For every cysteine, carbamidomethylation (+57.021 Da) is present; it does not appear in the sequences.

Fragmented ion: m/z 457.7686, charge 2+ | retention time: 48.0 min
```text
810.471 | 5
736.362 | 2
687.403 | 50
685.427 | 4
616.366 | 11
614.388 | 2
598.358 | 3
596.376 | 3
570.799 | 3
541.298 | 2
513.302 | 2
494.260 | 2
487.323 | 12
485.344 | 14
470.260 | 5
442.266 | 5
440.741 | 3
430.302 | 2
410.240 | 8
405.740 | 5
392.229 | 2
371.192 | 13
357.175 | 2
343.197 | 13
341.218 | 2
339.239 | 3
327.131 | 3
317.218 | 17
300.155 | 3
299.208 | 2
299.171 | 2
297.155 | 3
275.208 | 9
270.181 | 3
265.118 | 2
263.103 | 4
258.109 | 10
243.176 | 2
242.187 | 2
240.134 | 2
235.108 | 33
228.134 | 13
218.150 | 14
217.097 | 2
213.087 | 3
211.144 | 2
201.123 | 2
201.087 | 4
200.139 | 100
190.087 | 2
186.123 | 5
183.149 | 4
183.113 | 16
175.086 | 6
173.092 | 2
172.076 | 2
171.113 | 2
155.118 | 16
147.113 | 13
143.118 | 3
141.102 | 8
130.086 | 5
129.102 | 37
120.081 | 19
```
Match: NIAEGIVAK (prob. 99%)
Mods: none; Calculated mass: 913.5233 Da; Precursor error: -0.7 ppm; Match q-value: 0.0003; Measured neutral mass: 913.523 Da; Order not fixed by the main ion series: N1-I2
Fragment annotation:
147.113,y1
218.150,y2
317.218,y3
430.302,y4
487.323,y5
616.366,y6
687.403,y7
228.134,b2
299.171,b3
129.102,y1-H2O
130.086,y1-NH3
201.123,y2-NH3
299.208,y3-H2O
598.358,y6-H2O
200.139,a2
143.118,internal GI-CO
171.113,internal GI
173.092,internal AE-CO
201.087,internal AE
258.109,internal AEG
270.181,internal GIV
300.155,internal EGI
341.218,internal GIVA
371.192,internal IAEG

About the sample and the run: Proteolysis was carried out with trypsin. Run on Orbitrap Exploris 480, fragmented with HCD.